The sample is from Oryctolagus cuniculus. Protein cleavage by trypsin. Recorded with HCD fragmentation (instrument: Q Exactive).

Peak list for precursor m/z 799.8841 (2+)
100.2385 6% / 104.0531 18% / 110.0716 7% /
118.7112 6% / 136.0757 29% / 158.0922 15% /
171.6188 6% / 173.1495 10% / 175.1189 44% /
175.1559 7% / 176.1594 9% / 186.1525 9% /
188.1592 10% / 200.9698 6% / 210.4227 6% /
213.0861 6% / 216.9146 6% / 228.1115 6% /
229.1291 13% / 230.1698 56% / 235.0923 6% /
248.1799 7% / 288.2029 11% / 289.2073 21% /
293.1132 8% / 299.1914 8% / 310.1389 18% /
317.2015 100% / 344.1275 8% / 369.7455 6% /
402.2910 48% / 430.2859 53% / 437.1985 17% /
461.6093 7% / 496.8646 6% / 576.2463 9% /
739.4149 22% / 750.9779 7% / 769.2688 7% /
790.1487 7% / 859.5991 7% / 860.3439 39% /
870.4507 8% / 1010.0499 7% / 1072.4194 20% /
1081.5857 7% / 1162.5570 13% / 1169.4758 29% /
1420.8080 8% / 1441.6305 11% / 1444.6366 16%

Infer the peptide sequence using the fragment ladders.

Precursor m/z 799.8841 at 2+ works out to 1597.754 Da neutral mass.

y ladder from the C-terminus, baseline water + proton = 19.018:
y1 175.1189: +156.1011 = R
y2 288.2029: +113.0840 = L/I
y3 437.1985: +148.9956 = C(+45.99)
y 860.3439: +423.1454 = an unassigned stretch
y 1072.4194: +212.0755 = maybe D + P; order not shown
y 1169.4758: +97.0564 = P
Beyond the last y ion, up to the whole peptide (MH+): 429.29 = maybe L/I + S, or T + V, after taking off the terminal +229.16; order not shown

b ladder from the N-terminus, baseline proton = 1.007:
b1 317.2015: +316.1942 = S with the terminal +229.16
b2 430.2859: +113.0844 = L/I
b 739.4149: +309.1290 = an unassigned stretch
b 870.4507: +131.0358 = M
b 1162.5570: +292.1063 = maybe E + Y; order not shown
Spacing between the final b ion and MH+ minus water: 418.19 = an unassigned stretch

That gives [TMT6plex]-SLP{212.0755}M{292.1063}C[Methylthio]LR; these steps do not settle the rest. Any L could be I.

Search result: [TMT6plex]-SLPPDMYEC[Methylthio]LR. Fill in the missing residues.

212.0755: PD, 212.080 by calculation
292.1063: YE, 292.106 by calculation
Its calculated mass is 1597.751 Da, and the precursor gives 1597.754.

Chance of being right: 99%
Assignments: 317.2015 is b1, 230.1698 is intact tag, 430.2859 is b2, 402.2910 is a2, 175.1189 is y1, 860.3439 is y6, 1169.4758 is y9, 136.0757 is immonium Y, 739.4149 is b5, 289.2073 is a1, 1072.4194 is y8, 104.0531 is immonium M, 310.1389 is PPD internal, 437.1985 is y3, 158.0922 is y1-NH3, 1162.5570 is b8, 288.2029 is y2, 293.1132 is YE internal, 870.4507 is b6, 344.1275 is PDM internal, 213.0861 is PD internal